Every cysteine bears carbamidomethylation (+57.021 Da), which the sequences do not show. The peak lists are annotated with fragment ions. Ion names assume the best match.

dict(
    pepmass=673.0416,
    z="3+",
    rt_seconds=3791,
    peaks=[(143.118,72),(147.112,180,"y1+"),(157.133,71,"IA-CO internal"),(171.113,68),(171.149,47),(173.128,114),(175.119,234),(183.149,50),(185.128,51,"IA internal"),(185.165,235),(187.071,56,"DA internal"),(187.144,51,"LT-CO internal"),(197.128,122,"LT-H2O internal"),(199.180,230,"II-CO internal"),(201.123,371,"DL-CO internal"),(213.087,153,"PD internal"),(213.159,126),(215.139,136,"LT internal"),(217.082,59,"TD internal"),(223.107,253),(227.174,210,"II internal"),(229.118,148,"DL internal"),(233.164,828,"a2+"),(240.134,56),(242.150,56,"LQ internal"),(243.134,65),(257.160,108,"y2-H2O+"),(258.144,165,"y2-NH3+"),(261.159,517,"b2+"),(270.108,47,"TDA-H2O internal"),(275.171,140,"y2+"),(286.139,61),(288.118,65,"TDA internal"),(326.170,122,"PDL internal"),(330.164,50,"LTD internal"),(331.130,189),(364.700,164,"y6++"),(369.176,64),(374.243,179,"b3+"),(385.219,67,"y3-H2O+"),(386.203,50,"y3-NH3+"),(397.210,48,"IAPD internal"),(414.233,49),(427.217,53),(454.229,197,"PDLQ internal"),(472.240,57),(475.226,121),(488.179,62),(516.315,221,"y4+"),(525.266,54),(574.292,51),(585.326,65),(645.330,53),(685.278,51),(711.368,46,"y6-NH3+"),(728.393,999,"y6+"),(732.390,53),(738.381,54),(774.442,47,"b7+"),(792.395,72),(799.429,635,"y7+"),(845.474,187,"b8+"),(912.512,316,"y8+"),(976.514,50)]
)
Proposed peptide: FIILTDAAM[+15.9949]IIAPDLQQK
Probability correct: 99%
Modifications: oxidation on M9
Chemical formula: C92H153N21O27S
Matched intensity: 74%
Bond coverage: 10 of 17
Protein: Phosphate butyryltransferase (ptb2, B5YA15)
Residues: 136-153
Organism: Coprothermobacter proteolyticus
Neutral mass: 2016.103 Da

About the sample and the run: Sample conditions: organism: SEM1b microbial consortium (Ruminiclostridium thermocellum, Coprothermobacter proteolyticus, Methanothermobacter thermautotrophicus and others); material: cells from culture; medium: spruce cellulose medium; time: 13 h. For digestion, trypsin was used. Peptides were fragmented with HCD and the spectra were recorded on Q Exactive.